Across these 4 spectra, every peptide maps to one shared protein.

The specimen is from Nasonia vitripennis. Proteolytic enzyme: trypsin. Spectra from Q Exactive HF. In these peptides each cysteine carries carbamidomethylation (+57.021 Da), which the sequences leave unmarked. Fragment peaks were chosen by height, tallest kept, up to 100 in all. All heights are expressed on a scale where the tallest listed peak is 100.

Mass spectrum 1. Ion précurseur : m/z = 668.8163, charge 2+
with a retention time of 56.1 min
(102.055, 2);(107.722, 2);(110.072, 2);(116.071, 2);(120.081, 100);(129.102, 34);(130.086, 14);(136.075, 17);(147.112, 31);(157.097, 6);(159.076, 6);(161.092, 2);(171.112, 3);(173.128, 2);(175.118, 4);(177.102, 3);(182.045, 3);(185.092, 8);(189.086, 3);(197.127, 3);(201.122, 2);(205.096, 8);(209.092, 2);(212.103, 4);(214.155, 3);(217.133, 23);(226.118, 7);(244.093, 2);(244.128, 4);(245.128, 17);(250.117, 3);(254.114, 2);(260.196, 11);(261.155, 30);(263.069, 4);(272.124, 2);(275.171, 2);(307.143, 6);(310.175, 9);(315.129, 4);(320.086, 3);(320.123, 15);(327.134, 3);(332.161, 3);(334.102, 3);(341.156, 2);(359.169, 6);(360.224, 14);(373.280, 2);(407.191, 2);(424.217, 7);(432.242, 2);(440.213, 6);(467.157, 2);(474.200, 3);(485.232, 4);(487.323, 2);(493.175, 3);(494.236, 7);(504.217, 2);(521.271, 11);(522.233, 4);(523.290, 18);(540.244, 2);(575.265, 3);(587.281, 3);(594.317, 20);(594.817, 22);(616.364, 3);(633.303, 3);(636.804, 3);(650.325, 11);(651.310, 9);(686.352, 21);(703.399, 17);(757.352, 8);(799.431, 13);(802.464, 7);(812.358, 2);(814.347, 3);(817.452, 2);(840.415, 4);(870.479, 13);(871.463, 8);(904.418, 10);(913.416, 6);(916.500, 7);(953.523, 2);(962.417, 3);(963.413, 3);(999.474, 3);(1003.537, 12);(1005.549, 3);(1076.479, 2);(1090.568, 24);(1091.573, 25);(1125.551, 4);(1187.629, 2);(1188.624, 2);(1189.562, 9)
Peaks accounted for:
mz,ion
147.112,y1+
261.155,y2+
360.224,y3+
523.290,y4+
686.352,y5+
799.431,y6+
870.479,y7+
1189.562,y10+
205.096,b2+
320.123,b3+
467.157,b4+
814.347,b7+
1076.479,b9+
129.102,y1-H2O+
130.086,y1-NH3+
244.128,y2-NH3+
1125.551,y10-CH4SO+
474.200,b5-CH4SO+
587.281,b6-CH4SO+
177.102,a2+
540.244,int YYVN
120.081,F immonium
136.075,Y immonium
Proposed peptide: FGDM[Oxidation]ALYYVNK
Estimated probability: 99%
Probably co-isolated: FPSSNVSENLLK, charge 2, m/z 667.85; its peaks: b2+ 245.128, y2+ 260.196, b3+ 332.161, y3+ 373.280, y4+ 487.323, y5+ 616.364, y6+ 703.399, y7+ 802.464, b9+ 962.417, y9+ 1003.537, y10+ 1090.568, y11+ 1187.629

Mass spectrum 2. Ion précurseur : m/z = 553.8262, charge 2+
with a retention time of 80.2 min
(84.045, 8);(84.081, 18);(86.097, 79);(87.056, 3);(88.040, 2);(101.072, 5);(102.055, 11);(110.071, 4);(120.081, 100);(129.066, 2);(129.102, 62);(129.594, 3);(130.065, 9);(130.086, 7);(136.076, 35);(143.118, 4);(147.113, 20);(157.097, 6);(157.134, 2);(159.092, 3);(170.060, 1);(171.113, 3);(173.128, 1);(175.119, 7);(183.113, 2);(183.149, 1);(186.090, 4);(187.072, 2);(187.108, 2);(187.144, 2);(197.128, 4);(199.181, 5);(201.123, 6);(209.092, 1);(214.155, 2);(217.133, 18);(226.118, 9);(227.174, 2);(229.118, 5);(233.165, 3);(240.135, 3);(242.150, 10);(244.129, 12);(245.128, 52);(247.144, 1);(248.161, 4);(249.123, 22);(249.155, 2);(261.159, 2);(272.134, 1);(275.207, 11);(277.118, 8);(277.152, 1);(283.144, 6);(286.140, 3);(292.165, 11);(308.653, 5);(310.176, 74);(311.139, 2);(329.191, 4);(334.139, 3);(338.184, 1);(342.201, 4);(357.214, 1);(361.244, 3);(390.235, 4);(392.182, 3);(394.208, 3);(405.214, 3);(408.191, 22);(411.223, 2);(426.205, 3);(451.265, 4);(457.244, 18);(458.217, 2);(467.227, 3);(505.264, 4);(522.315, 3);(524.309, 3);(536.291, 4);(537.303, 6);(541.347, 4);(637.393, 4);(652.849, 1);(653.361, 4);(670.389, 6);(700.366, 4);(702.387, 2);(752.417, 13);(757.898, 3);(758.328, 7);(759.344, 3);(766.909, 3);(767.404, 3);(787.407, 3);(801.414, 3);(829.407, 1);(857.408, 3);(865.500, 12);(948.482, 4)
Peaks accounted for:
mz,ion
147.113,y1+
248.161,y2+
361.244,y3+
524.309,y4+
637.393,y5+
752.417,y6+
865.500,y7+
129.066,b2+
242.150,b3+
129.102,y1-H2O+
130.086,y1-NH3+
101.072,a2+
214.155,a3+
342.201,int ILD
392.182,int DLY
505.264,int LDLY
84.081,K-NH3 immonium
86.097,L/I immonium
88.040,D immonium
136.076,Y immonium
Proposed peptide: AGILDLYLTK
Estimated probability: 99%

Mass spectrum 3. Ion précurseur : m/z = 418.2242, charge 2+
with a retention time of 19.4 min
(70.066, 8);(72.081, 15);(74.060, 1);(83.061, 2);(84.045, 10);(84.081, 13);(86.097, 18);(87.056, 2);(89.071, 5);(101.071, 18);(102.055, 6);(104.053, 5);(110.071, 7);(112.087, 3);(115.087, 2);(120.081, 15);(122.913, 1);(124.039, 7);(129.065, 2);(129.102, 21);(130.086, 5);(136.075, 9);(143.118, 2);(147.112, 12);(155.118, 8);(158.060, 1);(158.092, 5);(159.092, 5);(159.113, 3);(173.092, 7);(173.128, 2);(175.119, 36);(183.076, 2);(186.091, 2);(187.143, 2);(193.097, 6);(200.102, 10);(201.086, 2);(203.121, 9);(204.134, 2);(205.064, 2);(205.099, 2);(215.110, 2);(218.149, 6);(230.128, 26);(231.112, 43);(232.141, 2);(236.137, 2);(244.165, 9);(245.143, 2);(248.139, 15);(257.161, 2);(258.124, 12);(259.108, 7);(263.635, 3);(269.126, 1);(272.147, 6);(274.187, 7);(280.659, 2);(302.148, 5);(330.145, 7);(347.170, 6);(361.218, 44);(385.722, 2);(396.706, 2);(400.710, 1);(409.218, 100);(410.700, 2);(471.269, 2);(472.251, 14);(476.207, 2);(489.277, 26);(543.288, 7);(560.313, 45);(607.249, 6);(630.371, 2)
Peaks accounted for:
mz,ion
175.119,y1+
274.187,y2+
361.218,y3+
489.277,y4+
245.143,y4++
560.313,y5+
280.659,y5++
347.170,b3+
158.092,y1-NH3+
257.161,y2-NH3+
471.269,y4-H2O+
472.251,y4-NH3+
236.137,y4-H2O++
543.288,y5-NH3+
272.147,y5-NH3++
258.124,b2-H2O+
259.108,b2-NH3+
330.145,b3-NH3+
101.071,a1+
248.139,a2+
409.218,precursor-H2O++
200.102,int AQ
72.081,V immonium
84.045,Q-NH3 immonium
112.087,R-NH3 immonium
120.081,F immonium
Proposed peptide: QFAQSVR
Estimated probability: 99%

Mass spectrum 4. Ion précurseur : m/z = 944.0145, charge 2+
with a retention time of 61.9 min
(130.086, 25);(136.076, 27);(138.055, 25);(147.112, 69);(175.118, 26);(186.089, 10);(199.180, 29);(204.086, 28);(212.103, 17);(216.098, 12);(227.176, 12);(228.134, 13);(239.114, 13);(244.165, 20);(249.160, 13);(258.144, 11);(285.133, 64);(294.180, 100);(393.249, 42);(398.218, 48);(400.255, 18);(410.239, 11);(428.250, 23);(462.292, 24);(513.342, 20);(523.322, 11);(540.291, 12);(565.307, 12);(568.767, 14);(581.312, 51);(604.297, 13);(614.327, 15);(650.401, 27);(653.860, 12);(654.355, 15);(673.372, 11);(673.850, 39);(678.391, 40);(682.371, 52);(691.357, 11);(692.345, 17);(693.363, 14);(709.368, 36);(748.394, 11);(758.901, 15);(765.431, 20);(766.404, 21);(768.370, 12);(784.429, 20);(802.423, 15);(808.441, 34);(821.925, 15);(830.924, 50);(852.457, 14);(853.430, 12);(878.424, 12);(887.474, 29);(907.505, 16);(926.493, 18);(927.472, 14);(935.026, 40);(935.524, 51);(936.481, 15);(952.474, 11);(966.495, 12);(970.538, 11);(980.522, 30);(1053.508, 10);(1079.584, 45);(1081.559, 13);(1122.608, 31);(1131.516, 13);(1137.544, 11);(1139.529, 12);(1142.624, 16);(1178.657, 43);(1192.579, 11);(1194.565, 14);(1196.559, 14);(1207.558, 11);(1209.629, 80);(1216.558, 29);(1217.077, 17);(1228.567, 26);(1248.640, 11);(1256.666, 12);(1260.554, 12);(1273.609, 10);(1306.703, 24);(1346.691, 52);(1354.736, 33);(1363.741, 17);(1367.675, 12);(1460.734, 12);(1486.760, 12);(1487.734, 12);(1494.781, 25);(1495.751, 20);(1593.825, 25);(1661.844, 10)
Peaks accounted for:
mz,ion
147.112,y1+
294.180,y2+
393.249,y3+
581.312,y5+
709.368,y6+
808.441,y7+
907.505,y8+
1122.608,y10+
1209.629,y11+
1346.691,y12+
673.850,y12++
758.901,y14++
802.423,y15++
830.924,y16++
887.474,y17++
227.176,b2+
428.250,b5+
678.391,b7+
765.431,b8+
852.457,b9+
980.522,b10+
1079.584,b11+
540.291,b11++
1178.657,b12+
1306.703,b13+
653.860,b13++
1363.741,b14+
682.371,b14++
1494.781,b15+
1593.825,b16+
130.086,y1-NH3+
692.345,y6-NH3+
821.925,y16-H2O++
410.239,b5-H2O+
523.322,b6-H2O+
673.372,b14-H2O++
199.180,a2+
400.255,a5+
650.401,a7+
186.089,int QG
216.098,int SQ
228.134,int QV
258.144,int LGS
Proposed peptide: ILGSGLHSSQVVQGMVFK
Estimated probability: 99%

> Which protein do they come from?
T-complex protein 1 subunit theta (100116313, A0A7M7J578).

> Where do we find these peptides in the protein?
QFAQSVR (38-44), ILGSGLHSSQVVQGMVFK (212-229), FGDMALYYVNK (302-312), AGILDLYLTK (501-510).

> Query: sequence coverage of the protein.
Coverage by residue: 46 of 552 (8%).